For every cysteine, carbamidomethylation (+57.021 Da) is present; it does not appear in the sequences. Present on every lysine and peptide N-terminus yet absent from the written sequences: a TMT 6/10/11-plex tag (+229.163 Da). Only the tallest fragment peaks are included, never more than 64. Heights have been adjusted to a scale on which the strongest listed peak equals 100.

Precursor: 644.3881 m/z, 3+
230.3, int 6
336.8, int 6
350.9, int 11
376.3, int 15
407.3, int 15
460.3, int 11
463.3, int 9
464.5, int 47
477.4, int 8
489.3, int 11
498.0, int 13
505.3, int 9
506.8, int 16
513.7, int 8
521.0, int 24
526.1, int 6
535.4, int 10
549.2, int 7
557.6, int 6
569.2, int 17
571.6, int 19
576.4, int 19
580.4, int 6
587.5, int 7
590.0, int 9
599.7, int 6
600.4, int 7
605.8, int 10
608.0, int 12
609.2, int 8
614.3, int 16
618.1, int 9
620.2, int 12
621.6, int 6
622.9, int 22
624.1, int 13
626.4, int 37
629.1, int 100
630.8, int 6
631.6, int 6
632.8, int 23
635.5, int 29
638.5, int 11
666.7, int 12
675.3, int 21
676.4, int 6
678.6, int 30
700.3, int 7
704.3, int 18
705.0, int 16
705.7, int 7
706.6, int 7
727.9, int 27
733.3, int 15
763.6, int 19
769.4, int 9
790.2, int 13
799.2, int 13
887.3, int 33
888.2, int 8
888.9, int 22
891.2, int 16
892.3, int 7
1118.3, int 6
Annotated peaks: y4 at 477.4, y5 +V at 576.4, y6 +V at 675.3, y8 +TD at 891.2, b1 +K at 587.5, b2 +I at 700.3, b2 2+ at 350.9, b3 2+ +L at 407.3, b4 2+ +N at 464.5, b5 2+ +I at 521.0, b6 2+ +T at 571.6, b7 2+ +D at 629.1, b8 2+ +V at 678.6, b9 2+ +V at 727.9, b10 2+ +A at 763.6, b11 2+ +A at 799.2, y7 or b11-H2O 2+ at 790.2, p-H2O 3+ at 638.5, y6 13C at 676.4, y8 13C at 892.3
Top candidate: KILNITDVVAACR [99%]
Molecular formula: C79[13C]8H153N21[15N]2O23S | Theoretical neutral mass: 1930.1439 Da | Matched intensity: 44% | Backbone bonds with an ion: 11 of 12 | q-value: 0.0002 | Source protein: Nipped-B-like protein (NIPBL, Q6KC79) | Residues: 1929-1941 | Organism: Homo sapiens | Measured neutral mass: 1930.142 Da | Residues whose order the peaks leave open: C12-R13

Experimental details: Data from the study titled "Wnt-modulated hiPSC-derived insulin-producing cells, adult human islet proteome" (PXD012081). The sample material stems from Homo sapiens. Sample details: run type: fraction series; material: hiPSC-derived pancreatic endocrine cells and adult pancreatic islets (mixed in TMT pool); extract: basic pH reversed-phase peptide fraction. Proteins were digested with trypsin. Tandem mass spectra were obtained on Orbitrap Fusion by means of CID fragmentation. Fragments were measured at unit resolution, so match them within 0.5 m/z.